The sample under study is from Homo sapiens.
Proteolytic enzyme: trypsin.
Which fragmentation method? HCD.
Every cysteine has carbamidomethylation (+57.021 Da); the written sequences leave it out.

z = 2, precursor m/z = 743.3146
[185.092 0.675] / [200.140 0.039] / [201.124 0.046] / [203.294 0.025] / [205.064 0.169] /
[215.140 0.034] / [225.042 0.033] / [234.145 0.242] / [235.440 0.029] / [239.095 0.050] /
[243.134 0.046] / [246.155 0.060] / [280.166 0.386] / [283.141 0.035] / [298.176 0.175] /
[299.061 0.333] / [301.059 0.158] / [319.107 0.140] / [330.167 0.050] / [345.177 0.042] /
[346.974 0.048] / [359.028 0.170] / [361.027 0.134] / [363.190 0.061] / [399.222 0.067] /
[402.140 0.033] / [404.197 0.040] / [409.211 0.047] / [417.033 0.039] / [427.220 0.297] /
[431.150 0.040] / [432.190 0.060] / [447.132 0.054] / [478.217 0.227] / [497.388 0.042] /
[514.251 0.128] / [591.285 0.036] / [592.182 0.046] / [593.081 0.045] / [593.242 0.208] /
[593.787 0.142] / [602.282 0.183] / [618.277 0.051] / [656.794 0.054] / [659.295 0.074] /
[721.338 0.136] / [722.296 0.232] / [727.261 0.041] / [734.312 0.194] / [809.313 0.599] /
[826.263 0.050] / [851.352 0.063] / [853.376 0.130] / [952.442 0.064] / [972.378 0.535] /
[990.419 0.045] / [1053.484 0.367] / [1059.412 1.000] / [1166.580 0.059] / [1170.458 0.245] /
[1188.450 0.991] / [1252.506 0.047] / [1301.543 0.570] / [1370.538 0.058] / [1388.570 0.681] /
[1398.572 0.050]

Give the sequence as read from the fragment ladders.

Converting the precursor at m/z 743.3146 (2+) to neutral mass gives 1484.615 Da.

From the C-terminus, the y series, with water plus one proton (19.018) as its origin:
y2 234.145: +215.127 = a gap, perhaps K + S
y3 363.190: +129.045 = E
y4 478.217: +115.027 = D
y5 593.242: +115.025 = D
y7 809.313: +216.071 = a gap, perhaps D + T, or E + S
y8 972.378: +163.065 = Y
y9 1059.412: +87.034 = S
y10 1188.450: +129.038 = E
y11 1301.543: +113.093 = L/I
y12 1388.570: +87.027 = S
Last y ion to whole peptide (MH+): 97.05 = P

From the N-terminus, the b series, with one proton (1.007) as its origin:
b2 185.092: +184.085 = a gap, perhaps P + S
b3 298.176: +113.084 = L/I
b4 427.220: +129.044 = E
b5 514.251: +87.031 = S

So far the sequence reads PSLESY[216.071 Da]DDE[215.127 Da], with masses in place of the unread parts. L stands for leucine or isoleucine, which have the same mass.

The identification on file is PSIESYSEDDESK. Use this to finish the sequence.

- SE: calculated 216.075, observed 216.071
- SK: calculated 215.127, observed 215.127
The whole peptide comes to 1484.615 Da, against 1484.615 measured.

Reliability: 0.99
Labelled peaks: 185.092 = b2 | 201.124 = internal SI | 215.140 = internal IE-CO | 234.145 = y2 | 243.134 = internal IE | 280.166 = b3-H2O | 298.176 = b3 | 330.167 = internal SIE | 345.177 = y3-H2O | 363.190 = y3 | 399.222 = a4 | 409.211 = b4-H2O | 427.220 = b4 | 478.217 = y4 | 514.251 = b5 | 593.242 = y5 | 659.295 = b6-H2O | 734.312 = precursor-H2O++ | 809.313 = y7 | 972.378 = y8 | 990.419 = b9-H2O | 1059.412 = y9 | 1170.458 = y10-H2O | 1188.450 = y10 | 1301.543 = y11 | 1388.570 = y12